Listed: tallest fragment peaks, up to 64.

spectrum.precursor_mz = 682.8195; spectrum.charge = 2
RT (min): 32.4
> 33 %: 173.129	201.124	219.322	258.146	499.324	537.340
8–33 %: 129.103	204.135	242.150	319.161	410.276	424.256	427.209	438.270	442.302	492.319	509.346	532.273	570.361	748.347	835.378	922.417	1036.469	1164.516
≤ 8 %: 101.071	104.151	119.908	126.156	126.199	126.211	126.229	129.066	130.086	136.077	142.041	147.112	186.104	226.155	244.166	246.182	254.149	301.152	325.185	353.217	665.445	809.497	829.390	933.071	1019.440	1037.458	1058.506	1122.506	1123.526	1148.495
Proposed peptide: SLGANSSTDNVDGK
Conf.: 99%
Next best: none found
Formula: C53H89N17O25 | Calculated monoisotopic mass: 1363.6216 Da | Mass error: +2.1 ppm | Intensity explained: 47% | Bonds covered: 10 of 13 | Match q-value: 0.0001 | Protein: Protein peanut (pnut, P40797) | Position in protein: 517-530 | Organism: Drosophila melanogaster
Peak annotations: 101.071 (internal GA-CO); 129.066 (internal GA); 129.103 (y1-H2O); 130.086 (y1-NH3); 147.112 (y1); 173.129 (a2); 201.124 (b2); 204.135 (y2); 242.150 (internal LGA); 258.146 (b3); 301.152 (y3-H2O); 319.161 (y3); 532.273 (y5); 748.347 (y7); 835.378 (y8); 922.417 (y9); 1019.440 (y10-NH3); 1036.469 (y10); 1164.516 (y12)

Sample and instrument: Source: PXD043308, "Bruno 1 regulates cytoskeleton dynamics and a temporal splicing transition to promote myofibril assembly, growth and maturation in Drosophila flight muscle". The sample originates from Drosophila melanogaster. The protease here was trypsin. Peptides were fragmented with HCD and the spectra were recorded on Q Exactive HF.